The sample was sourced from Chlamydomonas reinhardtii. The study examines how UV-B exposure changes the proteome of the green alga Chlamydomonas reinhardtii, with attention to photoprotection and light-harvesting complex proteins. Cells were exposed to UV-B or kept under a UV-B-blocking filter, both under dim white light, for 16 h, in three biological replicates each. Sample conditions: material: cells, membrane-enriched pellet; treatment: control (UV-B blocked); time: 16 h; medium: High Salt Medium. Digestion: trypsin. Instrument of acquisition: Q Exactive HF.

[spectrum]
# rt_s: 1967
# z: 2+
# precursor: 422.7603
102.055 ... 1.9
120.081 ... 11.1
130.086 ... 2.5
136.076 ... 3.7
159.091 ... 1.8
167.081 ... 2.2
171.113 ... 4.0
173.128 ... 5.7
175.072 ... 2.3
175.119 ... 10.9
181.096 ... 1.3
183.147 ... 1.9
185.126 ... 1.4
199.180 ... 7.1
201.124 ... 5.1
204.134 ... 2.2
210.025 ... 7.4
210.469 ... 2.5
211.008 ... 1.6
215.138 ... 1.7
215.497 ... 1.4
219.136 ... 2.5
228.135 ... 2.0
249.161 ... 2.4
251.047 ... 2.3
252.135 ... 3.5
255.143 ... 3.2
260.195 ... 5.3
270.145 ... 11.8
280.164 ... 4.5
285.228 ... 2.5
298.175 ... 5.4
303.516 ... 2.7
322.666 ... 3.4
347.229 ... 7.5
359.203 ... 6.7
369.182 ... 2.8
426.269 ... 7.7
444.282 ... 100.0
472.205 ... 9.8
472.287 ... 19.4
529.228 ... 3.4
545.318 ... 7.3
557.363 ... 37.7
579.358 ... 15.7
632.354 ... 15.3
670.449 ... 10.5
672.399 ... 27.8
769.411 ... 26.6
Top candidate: SSLIPSLK
Conf.: confident, 99%
Could also be: none found
Modified residues: none; Chemical formula: C38H69N9O12; Theoretical neutral mass: 843.5066 Da; Precursor mass error: -0.6 ppm; Share of listed intensity explained: 48%; Protein: Uncharacterized protein (CHLRE_17g722750v5, A8J6H7); Location: 104-111; Protein's organism: Chlamydomonas reinhardtii; Order not fixed by the main ion series: L7-K8
Peak annotations:
130.09  y1-NH3
173.13  int SL-CO
175.07  b2
201.12  int SL
260.20  y2
270.15  b3-H2O
280.16  int IPS-H2O
298.18  int IPS
347.23  y3
426.27  y4-H2O
444.28  y4
557.36  y5
670.45  y6